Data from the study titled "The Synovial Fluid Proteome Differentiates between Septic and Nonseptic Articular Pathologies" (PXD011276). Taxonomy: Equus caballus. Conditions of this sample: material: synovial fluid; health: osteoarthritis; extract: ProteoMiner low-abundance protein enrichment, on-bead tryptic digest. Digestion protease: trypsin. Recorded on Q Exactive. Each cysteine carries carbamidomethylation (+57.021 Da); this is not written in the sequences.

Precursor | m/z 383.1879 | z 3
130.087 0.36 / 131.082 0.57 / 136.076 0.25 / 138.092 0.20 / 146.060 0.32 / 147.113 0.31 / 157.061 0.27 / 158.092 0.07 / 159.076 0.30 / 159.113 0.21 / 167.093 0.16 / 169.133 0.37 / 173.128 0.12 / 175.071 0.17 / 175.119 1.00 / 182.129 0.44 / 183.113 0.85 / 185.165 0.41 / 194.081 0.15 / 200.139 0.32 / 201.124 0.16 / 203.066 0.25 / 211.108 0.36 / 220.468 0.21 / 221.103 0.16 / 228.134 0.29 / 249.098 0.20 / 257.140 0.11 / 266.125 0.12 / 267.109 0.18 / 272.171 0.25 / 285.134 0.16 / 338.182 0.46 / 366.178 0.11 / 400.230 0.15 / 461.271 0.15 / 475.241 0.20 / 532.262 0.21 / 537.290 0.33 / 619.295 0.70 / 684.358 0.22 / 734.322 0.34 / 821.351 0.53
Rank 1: VQVSDSGHYR [firm, 99%]
Modifications: none
Molecular formula: C48H74N16O17
Theoretical neutral mass: 1146.5418 Da
Intensity explained: 37%
Cleavages seen: 8 of 9
Taxon: Equus caballus
Neutral mass: 1146.542 Da
Peak annotations: y(1)+ 175.119, y(2)+ 338.182, y(3)+ 475.241, y(4)+ 532.262, y(5)+ 619.295, y(6)+ 734.322, y(7)+ 821.351, b(2)+ 228.134, y(1)-NH3+ 158.092, b(2)-NH3+ 211.108, a(2)+ 200.139, Y immonium 136.076